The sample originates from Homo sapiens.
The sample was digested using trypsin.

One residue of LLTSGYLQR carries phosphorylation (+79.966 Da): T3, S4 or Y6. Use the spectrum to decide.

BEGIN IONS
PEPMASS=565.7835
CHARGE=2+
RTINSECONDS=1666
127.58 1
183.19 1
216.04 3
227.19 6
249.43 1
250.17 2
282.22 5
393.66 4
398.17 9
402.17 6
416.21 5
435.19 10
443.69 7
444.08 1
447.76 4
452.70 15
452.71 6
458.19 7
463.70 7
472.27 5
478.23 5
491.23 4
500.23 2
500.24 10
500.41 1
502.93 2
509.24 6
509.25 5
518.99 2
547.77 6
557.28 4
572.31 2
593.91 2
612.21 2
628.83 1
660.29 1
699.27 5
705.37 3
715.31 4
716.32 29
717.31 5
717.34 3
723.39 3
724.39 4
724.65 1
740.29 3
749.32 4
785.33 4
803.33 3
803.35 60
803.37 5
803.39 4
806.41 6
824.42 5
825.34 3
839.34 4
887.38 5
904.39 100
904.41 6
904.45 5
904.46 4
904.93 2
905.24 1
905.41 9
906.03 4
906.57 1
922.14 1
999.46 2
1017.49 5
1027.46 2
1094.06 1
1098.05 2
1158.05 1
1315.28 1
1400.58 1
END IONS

The modified residue is Y6: LLTSGY(ph)LQR. Localization to Y6 is in line with b5 at 472.27 and y5 at 716.32; localization to S4 is not. With the modification on Y6 there is a fit to y6(2+) at 402.17, y5 at 716.32 and y6 at 803.35; with it on T3 there is not.

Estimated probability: 0.99
Ion assignments:
y6-17(2+): 393.66
y6(2+): 402.17
y7-18(2+): 443.69
y7(2+): 452.70
b5: 472.27
y8-18(2+): 500.23
y8(2+): 509.24
parent-17(2+): 557.28
y5-17: 699.27
b6: 715.31
y5: 716.32
y6-18: 785.33
y6: 803.35
y7-17: 887.38
y7: 904.39
y8-18: 999.46
y8: 1017.49